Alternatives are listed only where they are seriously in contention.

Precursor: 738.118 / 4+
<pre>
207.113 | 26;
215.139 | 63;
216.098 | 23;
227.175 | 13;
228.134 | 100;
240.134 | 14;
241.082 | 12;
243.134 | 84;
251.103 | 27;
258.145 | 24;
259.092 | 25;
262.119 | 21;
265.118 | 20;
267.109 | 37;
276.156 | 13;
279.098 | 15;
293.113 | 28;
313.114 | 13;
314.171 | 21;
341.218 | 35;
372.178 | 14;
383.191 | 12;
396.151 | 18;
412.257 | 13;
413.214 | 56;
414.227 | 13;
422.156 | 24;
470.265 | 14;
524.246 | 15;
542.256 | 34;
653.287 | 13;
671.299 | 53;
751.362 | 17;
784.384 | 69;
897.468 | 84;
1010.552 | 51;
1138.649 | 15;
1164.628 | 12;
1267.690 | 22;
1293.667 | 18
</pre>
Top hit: not identified
Neutral mass: 2948.443 Da

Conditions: Proteins were cut into peptides with trypsin. Tandem mass spectra were obtained by HCD.